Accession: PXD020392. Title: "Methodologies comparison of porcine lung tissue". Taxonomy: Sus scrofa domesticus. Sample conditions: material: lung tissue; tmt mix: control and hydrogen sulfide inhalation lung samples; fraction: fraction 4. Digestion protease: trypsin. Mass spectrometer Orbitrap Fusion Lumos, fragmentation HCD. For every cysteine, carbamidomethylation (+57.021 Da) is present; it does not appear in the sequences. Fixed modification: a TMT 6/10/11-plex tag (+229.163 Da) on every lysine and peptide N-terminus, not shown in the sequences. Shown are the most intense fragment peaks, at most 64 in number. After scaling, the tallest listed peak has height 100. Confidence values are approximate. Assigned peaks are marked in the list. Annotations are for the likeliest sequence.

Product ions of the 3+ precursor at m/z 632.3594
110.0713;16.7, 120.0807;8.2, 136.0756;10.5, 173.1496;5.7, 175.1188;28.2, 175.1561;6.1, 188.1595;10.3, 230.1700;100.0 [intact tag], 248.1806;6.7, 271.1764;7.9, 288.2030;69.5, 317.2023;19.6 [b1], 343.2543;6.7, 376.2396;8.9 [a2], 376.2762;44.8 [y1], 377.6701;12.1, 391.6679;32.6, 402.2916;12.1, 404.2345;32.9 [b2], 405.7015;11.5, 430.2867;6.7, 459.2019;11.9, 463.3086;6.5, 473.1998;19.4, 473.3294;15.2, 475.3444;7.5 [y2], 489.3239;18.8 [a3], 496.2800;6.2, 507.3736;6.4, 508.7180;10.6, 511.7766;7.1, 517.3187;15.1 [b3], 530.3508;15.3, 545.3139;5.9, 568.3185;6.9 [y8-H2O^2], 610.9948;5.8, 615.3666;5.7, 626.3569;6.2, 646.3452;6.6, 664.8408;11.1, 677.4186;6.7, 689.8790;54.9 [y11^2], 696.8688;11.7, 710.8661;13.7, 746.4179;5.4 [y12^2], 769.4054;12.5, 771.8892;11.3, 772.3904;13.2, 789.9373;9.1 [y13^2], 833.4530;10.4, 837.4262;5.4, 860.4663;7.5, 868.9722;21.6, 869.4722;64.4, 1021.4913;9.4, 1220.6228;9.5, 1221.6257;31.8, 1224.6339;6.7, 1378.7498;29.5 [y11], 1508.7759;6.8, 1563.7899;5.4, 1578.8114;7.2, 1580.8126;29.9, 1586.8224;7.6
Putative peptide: SSIPGAASQIQEVK with a sodium ion in place of a proton (+21.982 Da) (unlocalised) (toss-up, 40%); something else (toss-up, 60%)